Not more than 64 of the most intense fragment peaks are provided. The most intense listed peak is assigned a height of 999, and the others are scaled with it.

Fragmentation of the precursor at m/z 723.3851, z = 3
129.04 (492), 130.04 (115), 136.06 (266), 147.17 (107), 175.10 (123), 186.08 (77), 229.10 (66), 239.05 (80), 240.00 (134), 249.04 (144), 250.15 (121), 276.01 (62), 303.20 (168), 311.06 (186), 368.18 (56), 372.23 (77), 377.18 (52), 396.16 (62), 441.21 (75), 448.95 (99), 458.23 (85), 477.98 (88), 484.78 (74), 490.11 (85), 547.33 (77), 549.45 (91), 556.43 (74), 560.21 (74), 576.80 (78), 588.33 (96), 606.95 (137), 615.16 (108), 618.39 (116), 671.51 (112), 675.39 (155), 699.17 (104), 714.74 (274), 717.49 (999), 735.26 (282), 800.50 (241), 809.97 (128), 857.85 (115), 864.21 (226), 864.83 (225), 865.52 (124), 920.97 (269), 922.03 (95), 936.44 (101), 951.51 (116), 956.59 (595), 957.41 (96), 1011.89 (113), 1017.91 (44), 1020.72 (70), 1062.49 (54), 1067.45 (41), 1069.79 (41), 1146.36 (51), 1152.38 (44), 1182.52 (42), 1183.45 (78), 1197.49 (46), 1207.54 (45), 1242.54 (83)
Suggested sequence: QQALEEEQARLQALKEQR, 0.99
PTMs: none; Monoisotopic mass: 2167.1345 Da; Precursor error: -0.5 ppm; Bond coverage: 10 of 17; Neutral mass: 2167.133 Da; Residues the ladder does not order: E7-Q8, A9-R10, L11-L14, K15-E16
Fragment matches: 129.04 [b2^2+], 175.10 [y1], 229.10 [a2], 239.05 [b2-H2O], 303.20 [y2], 311.06 [b3-NH3], 441.21 [b4], 560.21 [y4], 576.80 [y14^3+], 606.95 [y10^2+], 699.17 [b6], 717.49 [precursor-H2O^3+], 735.26 [y12^2+], 864.83 [y14^2+], 920.97 [y15^2+], 956.59 [y16^2+ or b8], 1020.72 [y17^2+], 1183.45 [b10]

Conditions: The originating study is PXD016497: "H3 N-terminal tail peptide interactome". The origin of the sample is Xenopus laevis. Sample details: material: egg extract; extract: biotinylated H3.3 N-terminal tail peptide pull-down, streptavidin beads. Proteolytic enzyme: trypsin. Acquired on Orbitrap Fusion with HCD. Fragment masses are of low resolution, good to about 0.5 m/z.